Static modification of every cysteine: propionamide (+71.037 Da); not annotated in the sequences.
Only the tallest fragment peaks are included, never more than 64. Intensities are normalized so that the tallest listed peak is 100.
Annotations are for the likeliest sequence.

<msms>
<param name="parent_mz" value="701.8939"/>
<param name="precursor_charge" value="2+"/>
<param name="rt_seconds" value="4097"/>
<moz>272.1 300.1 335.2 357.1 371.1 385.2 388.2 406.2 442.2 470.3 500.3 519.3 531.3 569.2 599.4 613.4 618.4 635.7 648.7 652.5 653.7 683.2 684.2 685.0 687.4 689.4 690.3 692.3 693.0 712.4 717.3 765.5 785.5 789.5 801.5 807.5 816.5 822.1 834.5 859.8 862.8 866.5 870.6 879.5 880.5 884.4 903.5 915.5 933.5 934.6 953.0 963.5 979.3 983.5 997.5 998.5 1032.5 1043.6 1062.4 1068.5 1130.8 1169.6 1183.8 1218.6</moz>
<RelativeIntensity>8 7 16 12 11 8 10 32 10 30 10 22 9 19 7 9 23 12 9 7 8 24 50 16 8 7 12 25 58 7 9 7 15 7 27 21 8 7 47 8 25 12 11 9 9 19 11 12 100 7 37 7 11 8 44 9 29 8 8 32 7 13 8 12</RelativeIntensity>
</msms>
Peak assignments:
* 335.2 = y3 +TSK
* 406.2 = y4 +A
* 519.3 = y5 +L
* 618.4 = y6 +V
* 834.5 = y8 +ES
* 933.5 = y9 +V
* 1032.5 = y10 +V
* 1218.6 = y12 +DA
* 300.1 = b3 +ALD
* 371.1 = b4 +A
* 470.3 = b5 +V
* 569.2 = b6 +V
* 785.5 = b8 +ES
* 884.4 = b9 +V
* 997.5 = b10 +L
* 1068.5 = b11 +A
* 1169.6 = b12 +T
* 388.2 = y4-18
* 687.4 = y7-18
* 915.5 = y9-18
* 272.1 = a3
* 442.2 = a5
* 693.0 = p-18(2+)
* 934.6 = y9 M+1
* 998.5 = b10 M+1
Proposed peptide: ALDAVVESVLATSK (firm, 99%)
Chemical formula: C61H107N15O22; Bond coverage: 10 of 13; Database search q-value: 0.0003; Precursor neutral mass: 1401.773 Da

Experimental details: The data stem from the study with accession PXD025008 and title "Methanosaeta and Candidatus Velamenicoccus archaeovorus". Recorded for this sample: run type: fraction series; organism: Methanosaeta and Candidatus Velamenicoccus archaeovorus (enrichment culture); material: cells; medium: methanogenic medium with limonene as carbon source; extract: 10 000 S pellet (10kS cells); fraction: gel slice 10. The peptides come from proteins digested with trypsin. The spectra come from LTQ Orbitrap Velos, and fragmentation was by CID. Low-resolution MS/MS; allow 0.5 m/z on fragment masses.